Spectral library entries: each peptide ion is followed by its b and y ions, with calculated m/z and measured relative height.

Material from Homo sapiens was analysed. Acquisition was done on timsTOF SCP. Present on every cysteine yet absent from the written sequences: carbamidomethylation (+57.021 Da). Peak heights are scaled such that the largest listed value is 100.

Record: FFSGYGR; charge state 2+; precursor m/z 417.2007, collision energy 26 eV
686.33 -- 31.6 y6
539.26 -- 100.0 y5
452.23 -- 24.4 y4
439.20 -- 18.8 b4
395.20 -- 20.7 y3
232.14 -- 17.8 y2

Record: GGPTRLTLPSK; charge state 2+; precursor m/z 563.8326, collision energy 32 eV
980.55 -- 100.0 b10
915.56 -- 43.0 y8
796.47 -- 45.9 b8
683.38 -- 49.4 b7
469.25 -- 5.2 b5
331.20 -- 59.3 y3

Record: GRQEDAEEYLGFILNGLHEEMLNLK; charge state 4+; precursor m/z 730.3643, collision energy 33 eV
1183.61 -- 43.9 y10
1078.44 -- 33.8 b9
1013.51 -- 44.4 y8
921.00 -- 38.4 y16^2+
915.38 -- 26.3 b8
876.45 -- 41.9 y7
864.46 -- 89.4 y15^2+
786.34 -- 30.3 b7
705.87 -- 84.9 y12^2+
657.30 -- 32.8 b6
596.27 -- 41.9 b10^2+
592.31 -- 45.5 y10^2+
586.26 -- 10.1 b5
539.73 -- 60.1 b9^2+
471.23 -- 47.0 b4
458.19 -- 64.6 b8^2+
393.67 -- 100.0 b7^2+